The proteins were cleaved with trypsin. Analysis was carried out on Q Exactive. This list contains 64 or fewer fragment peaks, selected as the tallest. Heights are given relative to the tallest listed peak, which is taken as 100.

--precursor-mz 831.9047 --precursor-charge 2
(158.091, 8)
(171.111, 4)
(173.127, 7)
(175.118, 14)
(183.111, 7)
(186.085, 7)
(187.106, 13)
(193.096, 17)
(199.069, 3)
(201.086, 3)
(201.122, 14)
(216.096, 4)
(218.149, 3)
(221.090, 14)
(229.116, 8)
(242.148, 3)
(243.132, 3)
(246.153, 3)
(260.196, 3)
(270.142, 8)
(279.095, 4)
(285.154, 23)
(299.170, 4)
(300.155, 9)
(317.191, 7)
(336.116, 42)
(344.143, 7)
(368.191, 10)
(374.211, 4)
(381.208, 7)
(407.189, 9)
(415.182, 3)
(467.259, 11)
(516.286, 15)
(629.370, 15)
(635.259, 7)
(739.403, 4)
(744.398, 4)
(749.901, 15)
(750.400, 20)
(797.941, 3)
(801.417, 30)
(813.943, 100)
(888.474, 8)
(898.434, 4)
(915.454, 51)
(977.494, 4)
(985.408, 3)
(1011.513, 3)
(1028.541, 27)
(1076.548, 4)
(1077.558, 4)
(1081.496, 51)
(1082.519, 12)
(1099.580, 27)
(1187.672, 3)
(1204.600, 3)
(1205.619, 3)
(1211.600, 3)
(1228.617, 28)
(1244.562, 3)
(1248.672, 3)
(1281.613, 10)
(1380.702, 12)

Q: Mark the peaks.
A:
y(1) +R 175.12
y(2) +A 246.15
y(3) +A 317.19
y(5) +AQ 516.29
y(6) +I 629.37
y(7) +D 744.40
y(8) +G 801.42
y(9) +N 915.45
y(10) +L 1028.54
y(11) +A 1099.58
y(12) +E 1228.62
b(2) +GY 221.09
b(3) +D 336.12
b(6) +VEA 635.26
y(1)-NH3 158.09
y(9)-NH3 898.43
y(10)-NH3 1011.51
y(12)-NH3 1211.60
a(2) 193.10
int(EA) 201.09
int(VE-CO) 201.12
int(VE) 229.12
int(YD) 279.10
int(LNG) 285.15
int(ALN) 299.17
int(VEA) 300.16
int(DVE) 344.14
int(DVEA) 415.18

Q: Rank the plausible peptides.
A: GYDVEALNGDIAQAAR
Confidence in the match: firm
Lower-ranked matches: none in contention

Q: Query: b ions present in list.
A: b2, b3 and b6.